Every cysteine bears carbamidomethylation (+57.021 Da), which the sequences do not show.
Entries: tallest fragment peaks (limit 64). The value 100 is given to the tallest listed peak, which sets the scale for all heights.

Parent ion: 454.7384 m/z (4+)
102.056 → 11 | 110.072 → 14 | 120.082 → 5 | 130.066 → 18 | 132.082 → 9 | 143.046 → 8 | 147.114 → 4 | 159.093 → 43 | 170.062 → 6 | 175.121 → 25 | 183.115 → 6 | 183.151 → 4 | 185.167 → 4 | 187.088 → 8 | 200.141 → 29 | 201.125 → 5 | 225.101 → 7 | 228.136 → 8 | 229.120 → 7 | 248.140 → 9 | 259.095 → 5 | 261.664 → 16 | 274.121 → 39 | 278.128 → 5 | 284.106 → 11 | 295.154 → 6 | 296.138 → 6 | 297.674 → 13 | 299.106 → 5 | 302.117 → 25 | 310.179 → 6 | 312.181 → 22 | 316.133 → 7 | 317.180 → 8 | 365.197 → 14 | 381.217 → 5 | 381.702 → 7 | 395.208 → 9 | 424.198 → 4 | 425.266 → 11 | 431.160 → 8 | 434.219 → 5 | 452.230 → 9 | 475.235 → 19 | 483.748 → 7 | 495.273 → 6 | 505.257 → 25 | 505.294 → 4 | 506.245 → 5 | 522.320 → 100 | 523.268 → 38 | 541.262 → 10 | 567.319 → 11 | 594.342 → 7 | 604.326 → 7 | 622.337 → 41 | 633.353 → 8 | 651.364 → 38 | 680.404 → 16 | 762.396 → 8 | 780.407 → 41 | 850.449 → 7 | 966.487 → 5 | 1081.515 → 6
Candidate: VQHSAVIDWEEPIHR, 0.99
Modified residues: none | Molecular formula: C81H122N24O24 | Theoretical neutral mass: 1814.9064 Da | Mass error: +10.0 ppm | Explained intensity: 83% | Bonds covered: 13 of 14 | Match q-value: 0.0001 | Source protein: Alpha-ketoglutarate-dependent sulfonate dioxygenase (JLP1, Q12358) | Location: 365-379
Fragment assignments: 175.121 [y1]; 312.181 [y2]; 425.266 [y3]; 522.320 [y4]; 261.664 [y4^2]; 651.364 [y5]; 780.407 [y6]; 966.487 [y7]; 483.748 [y7^2]; 1081.515 [y8]; 541.262 [y8^2]; 228.136 [b2]; 365.197 [b3]; 452.230 [b4]; 523.268 [b5]; 622.337 [b6]; 850.449 [b8]; 295.154 [y2-NH3]; 505.294 [y4-NH3]; 633.353 [y5-H2O]; 317.180 [y5-H2O^2]; 762.396 [y6-H2O]; 381.702 [y6-H2O^2]; 475.235 [y7-NH3^2]; 434.219 [b4-H2O]; 505.257 [b5-H2O]; 506.245 [b5-NH3]; 604.326 [b6-H2O]; 200.141 [a2]; 495.273 [a5]; 594.342 [a6]; 201.125 [int ID-CO]; 225.101 [int HS]; 229.120 [int ID]; 259.095 [int EE]; 274.121 [int DW-CO]; 278.128 [int HSA-H2O]; 296.138 [int HSA]; 302.117 [int DW]; 316.133 [int WE]; 395.208 [int HSAV]; 424.198 [int QHSA]; 431.160 [int DWE]; 102.056 [imm E]; 110.072 [imm H]; 159.093 [imm W]

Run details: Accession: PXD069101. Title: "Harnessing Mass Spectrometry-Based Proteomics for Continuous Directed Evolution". Sample source (organism): Saccharomyces cerevisiae. The sample: method: nano C18 LC, Orbitrap Fusion DDA, label-free. The proteins were cleaved with trypsin. Spectra were acquired by HCD fragmentation.